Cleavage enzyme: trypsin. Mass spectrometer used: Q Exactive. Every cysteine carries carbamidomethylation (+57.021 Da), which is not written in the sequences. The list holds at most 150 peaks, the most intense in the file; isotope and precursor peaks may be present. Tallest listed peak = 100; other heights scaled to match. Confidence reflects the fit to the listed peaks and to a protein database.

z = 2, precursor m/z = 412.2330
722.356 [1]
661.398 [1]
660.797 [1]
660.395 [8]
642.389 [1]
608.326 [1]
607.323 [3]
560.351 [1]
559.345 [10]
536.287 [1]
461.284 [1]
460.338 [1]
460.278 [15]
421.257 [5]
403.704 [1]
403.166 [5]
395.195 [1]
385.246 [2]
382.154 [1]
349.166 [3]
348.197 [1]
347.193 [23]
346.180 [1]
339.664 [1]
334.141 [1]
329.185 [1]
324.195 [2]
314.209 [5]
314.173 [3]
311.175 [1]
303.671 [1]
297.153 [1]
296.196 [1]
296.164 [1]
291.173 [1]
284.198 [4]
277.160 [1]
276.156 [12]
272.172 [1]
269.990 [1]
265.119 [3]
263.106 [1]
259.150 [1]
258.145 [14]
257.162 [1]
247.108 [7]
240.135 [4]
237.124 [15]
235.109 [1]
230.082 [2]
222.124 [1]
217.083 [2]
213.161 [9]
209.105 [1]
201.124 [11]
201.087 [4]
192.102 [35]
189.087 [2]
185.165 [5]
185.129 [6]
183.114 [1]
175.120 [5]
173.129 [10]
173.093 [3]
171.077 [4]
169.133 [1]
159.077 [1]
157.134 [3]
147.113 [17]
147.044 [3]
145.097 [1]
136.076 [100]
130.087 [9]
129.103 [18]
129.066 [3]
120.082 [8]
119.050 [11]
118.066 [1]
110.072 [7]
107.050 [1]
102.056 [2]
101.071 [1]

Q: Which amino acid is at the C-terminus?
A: Lysine, K.

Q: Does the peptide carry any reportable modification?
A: No, there is none to report.

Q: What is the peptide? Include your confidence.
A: YTVLAEK, 99%

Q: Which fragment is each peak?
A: 102.056 -> imm E | 129.103 -> y(1)-18 | 130.087 -> y(1)-17 | 136.076 -> imm Y | 147.113 -> y(1) | 157.134 -> int(LA-28) | 173.093 -> int(AE-28) | 173.129 -> int(TV-28) | 183.114 -> int(TV-18) | 185.129 -> int(LA) | 185.165 -> int(VL-28) | 201.087 -> int(AE) | 201.124 -> int(TV) | 213.161 -> int(VL) | 237.124 -> a(2) | 247.108 -> b(2)-18 | 258.145 -> y(2)-18 | 259.150 -> y(2)-18+i | 265.119 -> b(2) | 276.156 -> y(2) | 277.160 -> y(2)+i | 284.198 -> int(VLA) | 296.164 -> int(LAE-18) | 296.196 -> int(TVL-18) | 314.173 -> int(LAE) | 314.209 -> int(TVL) | 329.185 -> y(3)-18 | 346.180 -> b(3)-18 | 347.193 -> y(3) | 348.197 -> y(3)+i | 385.246 -> int(TVLA) | 460.278 -> y(4) | 461.284 -> y(4)+i | 559.345 -> y(5) | 560.351 -> y(5)+i | 642.389 -> y(6)-18 | 660.395 -> y(6) | 661.398 -> y(6)+i

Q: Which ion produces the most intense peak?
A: The ion at m/z 136.076 is imm Y, corresponding to the immonium ion of tyrosine.

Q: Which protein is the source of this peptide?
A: ATP-binding cassette domain-containing protein (FUT82_12465, A0AAE6M8A9, Treponema phagedenis), residues 91 to 97.

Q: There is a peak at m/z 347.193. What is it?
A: Ion y(3) is the peak at m/z 347.193: the last 3 residues (AEK), charge 1+.